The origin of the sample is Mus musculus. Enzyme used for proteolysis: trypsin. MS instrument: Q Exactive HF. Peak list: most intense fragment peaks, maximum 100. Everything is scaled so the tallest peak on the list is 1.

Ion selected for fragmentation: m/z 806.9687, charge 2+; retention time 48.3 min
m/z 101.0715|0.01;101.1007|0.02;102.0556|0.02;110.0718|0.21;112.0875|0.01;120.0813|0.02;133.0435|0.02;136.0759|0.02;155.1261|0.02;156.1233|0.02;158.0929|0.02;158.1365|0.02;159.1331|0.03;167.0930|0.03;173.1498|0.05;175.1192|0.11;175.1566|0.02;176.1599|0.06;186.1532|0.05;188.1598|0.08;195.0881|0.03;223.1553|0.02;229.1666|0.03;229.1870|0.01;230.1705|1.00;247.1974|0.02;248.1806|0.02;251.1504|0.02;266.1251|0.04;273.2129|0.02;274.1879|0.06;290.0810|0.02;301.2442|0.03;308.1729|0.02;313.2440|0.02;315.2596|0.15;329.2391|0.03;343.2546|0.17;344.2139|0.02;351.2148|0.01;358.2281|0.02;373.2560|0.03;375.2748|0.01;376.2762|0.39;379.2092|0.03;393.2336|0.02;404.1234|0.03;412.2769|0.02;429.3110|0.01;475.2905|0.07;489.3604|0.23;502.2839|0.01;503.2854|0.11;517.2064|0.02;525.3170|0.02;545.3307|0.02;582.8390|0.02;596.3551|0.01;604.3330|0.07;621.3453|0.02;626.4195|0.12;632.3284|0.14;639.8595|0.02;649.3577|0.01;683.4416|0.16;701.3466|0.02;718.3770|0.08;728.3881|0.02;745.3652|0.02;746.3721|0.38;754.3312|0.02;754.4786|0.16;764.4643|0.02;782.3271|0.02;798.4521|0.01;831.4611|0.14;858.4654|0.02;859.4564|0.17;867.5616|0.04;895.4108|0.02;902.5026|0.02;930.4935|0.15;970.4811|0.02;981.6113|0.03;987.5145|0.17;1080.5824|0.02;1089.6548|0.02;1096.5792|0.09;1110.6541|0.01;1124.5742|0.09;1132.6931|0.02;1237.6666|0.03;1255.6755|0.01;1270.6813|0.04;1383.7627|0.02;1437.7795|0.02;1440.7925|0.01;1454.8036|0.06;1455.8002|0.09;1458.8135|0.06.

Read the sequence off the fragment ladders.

The precursor m/z of 806.9687 at charge 2+ translates to a neutral mass of 1611.923 Da.

y series, reading in from the C-terminus, initial value water plus a proton (19.018):
y1 376.2762: +357.2584 = K(+229.16)
y2 489.3604: +113.0842 = L/I
y3 626.4195: +137.0591 = H
y4 683.4416: +57.0221 = G
y5 754.4786: +71.0370 = A
y6 867.5616: +113.0830 = L/I
y7 981.6113: +114.0497 = N
y8 1110.6541: +129.0428 = E
y9 1270.6813: +160.0272 = C(+57.02)
Mass difference, last y ion to MH+: 342.25 = L/I with the terminal +229.16

The b ladder begins at 1.007 (a proton) and is read from the N-terminus:
b1 343.2546: +342.2473 = L/I with the terminal +229.16
b2 503.2854: +160.0308 = C(+57.02)
b3 632.3284: +129.0430 = E
b4 746.3721: +114.0437 = N
b5 859.4564: +113.0843 = L/I
b6 930.4935: +71.0371 = A
b7 987.5145: +57.0210 = G
b8 1124.5742: +137.0597 = H
b9 1237.6666: +113.0924 = L/I
What is left from the last b ion to MH+ less water: 357.25 = K(+229.16)

With a calculated mass of 1611.917 Da, [+229.1629]-LC[+57.0215]ENIAGHLK[+229.1629] is the matched peptide. Note that the steps do not separate L from I.

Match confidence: 0.99
Fragment matches: 102.06 (imm E) | 110.07 (imm H) | 133.04 (imm C(cam)) | 167.09 (internal GH-28) | 195.09 (internal GH) | 223.16 (internal HL-28) | 230.17 (cleaved tag) | 251.15 (internal HL) | 266.13 (internal AGH) | 290.08 (internal C[+57.0215]E) | 308.17 (internal GHL) | 315.26 (a1) | 343.25 (b1) | 376.28 (y1) | 379.21 (internal IAGH) | 404.12 (internal C[+57.0215]EN) | 475.29 (a2) | 489.36 (y2) | 503.29 (b2) | 517.21 (internal C[+57.0215]ENI) | 604.33 (a3) | 626.42 (y3) | 632.33 (b3) | 683.44 (y4) | 718.38 (a4) | 746.37 (b4) | 754.48 (y5) | 798.45 (p-17^2) | 831.46 (a5) | 859.46 (b5) | 867.56 (y6) | 902.50 (a6) | 930.49 (b6) | 970.48 (b7-17) | 981.61 (y7) | 987.51 (b7) | 1096.58 (a8) | 1110.65 (y8) | 1124.57 (b8) | 1237.67 (b9) | 1270.68 (y9)